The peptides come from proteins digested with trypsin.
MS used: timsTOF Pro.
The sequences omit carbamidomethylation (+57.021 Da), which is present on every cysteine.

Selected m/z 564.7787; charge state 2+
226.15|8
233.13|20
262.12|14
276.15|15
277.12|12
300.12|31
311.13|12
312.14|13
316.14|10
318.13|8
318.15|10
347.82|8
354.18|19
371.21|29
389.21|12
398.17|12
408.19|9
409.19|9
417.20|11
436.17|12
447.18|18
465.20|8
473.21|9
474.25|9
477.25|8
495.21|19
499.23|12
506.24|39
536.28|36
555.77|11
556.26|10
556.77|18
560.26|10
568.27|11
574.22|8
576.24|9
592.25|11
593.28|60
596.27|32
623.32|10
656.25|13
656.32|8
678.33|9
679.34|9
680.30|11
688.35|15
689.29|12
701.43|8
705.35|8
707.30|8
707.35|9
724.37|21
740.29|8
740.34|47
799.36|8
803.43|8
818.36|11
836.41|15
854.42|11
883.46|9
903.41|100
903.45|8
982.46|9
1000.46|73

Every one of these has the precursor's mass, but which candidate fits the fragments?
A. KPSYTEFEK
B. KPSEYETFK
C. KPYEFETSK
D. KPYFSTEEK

Select D (KPYFSTEEK). Matching the b and y ions to the spectrum gives 5 for A, 4 for B, 6 for C and 12 for D.

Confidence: 99%
Ions assigned:
903.41	y7
1000.46	y8
593.28	y5
740.34	y6
506.24	y4
536.28	b4
596.27	internal PYFST
300.12	internal STE-H2O
371.21	b3-H2O
724.37	b6
354.18	b6-NH3²⁺
276.15	y2
398.17	internal YFS
389.21	b3
555.77	prec-H2O²⁺
556.26	prec-NH3²⁺
623.32	b5
982.46	b8
408.19	internal PYF
576.24	y5-NH3
707.35	b6-NH3
226.15	b2
318.13	internal STE